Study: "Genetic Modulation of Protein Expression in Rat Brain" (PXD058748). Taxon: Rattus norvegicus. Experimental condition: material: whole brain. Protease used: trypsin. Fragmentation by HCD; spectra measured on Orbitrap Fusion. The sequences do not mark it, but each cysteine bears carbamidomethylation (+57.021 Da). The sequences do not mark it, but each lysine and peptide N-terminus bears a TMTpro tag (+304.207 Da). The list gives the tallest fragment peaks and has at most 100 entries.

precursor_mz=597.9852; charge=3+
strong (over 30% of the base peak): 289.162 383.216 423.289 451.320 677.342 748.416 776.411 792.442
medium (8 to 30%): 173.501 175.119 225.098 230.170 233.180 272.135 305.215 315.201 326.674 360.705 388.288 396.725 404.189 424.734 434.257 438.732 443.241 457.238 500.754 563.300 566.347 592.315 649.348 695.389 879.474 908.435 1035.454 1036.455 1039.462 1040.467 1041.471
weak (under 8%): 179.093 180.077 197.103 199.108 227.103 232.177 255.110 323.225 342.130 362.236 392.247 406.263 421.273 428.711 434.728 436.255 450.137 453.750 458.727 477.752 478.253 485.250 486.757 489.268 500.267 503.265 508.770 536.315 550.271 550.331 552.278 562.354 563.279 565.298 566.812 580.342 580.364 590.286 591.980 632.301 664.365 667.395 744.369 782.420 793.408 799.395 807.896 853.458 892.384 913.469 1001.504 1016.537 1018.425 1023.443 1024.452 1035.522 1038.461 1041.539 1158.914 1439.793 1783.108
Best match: EENVHSPEDK (confident)
PTMs: only the fixed ones; Elemental formula: C64[13C]14H124N16[15N]4O27; Calculated mass: 1790.9296 Da; Precursor mass error: +2.3 ppm; Explained intensity: 42%; Organism: Rattus norvegicus; Observed mass: 1790.934 Da; Order not fixed by the main ion series: none
Marked peaks: 677.342 is b(3), 776.411 is b(4), 792.442 is y(4), 451.320 is y(1), 748.416 is a(4), 305.215 is intact tag, 566.347 is y(2), 879.474 is y(5), 434.257 is b(1), 563.300 is b(2), 457.238 is b(5)++, 500.754 is b(6)++, 695.389 is y(3), 649.348 is a(3), 396.725 is y(4)++, 913.469 is b(5), 406.263 is a(1), 342.130 is int(PED), 1016.537 is y(6), 591.980 is precursor-H2O+++, 508.770 is y(6)++